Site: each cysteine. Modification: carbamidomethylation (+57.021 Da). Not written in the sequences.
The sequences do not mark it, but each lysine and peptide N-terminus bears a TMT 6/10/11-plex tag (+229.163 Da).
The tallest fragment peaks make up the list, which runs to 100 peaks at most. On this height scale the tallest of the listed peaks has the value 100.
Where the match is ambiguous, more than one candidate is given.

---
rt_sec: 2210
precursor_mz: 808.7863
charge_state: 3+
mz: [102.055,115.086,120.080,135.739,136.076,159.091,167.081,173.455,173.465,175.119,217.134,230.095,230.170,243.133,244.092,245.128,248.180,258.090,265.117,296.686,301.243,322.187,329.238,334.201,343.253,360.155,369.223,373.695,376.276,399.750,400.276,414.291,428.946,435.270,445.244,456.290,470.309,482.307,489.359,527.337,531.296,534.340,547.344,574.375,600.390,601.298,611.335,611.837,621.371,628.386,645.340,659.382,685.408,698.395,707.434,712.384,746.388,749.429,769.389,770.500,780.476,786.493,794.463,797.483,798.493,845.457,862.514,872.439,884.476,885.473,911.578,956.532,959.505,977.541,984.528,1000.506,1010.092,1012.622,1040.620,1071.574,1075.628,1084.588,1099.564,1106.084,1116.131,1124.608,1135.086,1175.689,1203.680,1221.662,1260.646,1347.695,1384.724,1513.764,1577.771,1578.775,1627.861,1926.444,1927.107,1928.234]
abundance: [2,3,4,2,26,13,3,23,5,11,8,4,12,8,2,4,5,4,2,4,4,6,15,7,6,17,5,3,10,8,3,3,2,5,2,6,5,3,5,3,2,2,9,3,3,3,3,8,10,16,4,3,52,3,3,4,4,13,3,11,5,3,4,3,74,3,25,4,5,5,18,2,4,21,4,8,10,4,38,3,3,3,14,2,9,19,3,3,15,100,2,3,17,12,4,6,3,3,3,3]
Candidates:
- VPTTGIIEYPFDLQSVIFR 99%
Modifications: only the fixed ones | Molecular formula: C112[13C]4H179N24[15N]O31 | Bond coverage: 17 of 18 | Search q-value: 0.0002 | Protein: Guanine nucleotide-binding protein G(q) subunit alpha (GNAQ, P50148) | Location: 184-202 | Precursor neutral mass: 2423.337 Da
Ion assignments:
175.119 → y(1)+
322.187 → y(2)+
435.270 → y(3)+
534.340 → y(4)+
621.371 → y(5)+
749.429 → y(6)+
862.514 → y(7)+
977.541 → y(8)+
1124.608 → y(9)+
1221.662 → y(10)+
611.335 → y(10)++
1384.724 → y(11)+
1513.764 → y(12)+
329.238 → b(1)+
527.337 → b(3)+
628.386 → b(4)+
685.408 → b(5)+
798.493 → b(6)+
911.578 → b(7)+
1040.620 → b(8)+
1203.680 → b(9)+
780.476 → b(6)-H2O+
301.243 → a(1)+
600.390 → a(4)+
770.500 → a(6)+
1012.622 → a(8)+
1175.689 → a(9)+
217.134 → int. PF-CO
243.133 → int. IE
245.128 → int. PF
360.155 → int. PFD
601.298 → int. PFDLQ
102.055 → imm E
120.080 → imm F
136.076 → imm Y
230.170 → cleaved tag

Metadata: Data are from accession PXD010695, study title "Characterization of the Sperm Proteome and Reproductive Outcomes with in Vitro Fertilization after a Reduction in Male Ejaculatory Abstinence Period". Taxon: Homo sapiens. Sample details: material: sperm from semen; clinical group: normal. enzyme=trypsin. Fragmentation: HCD; instrument: Orbitrap Fusion.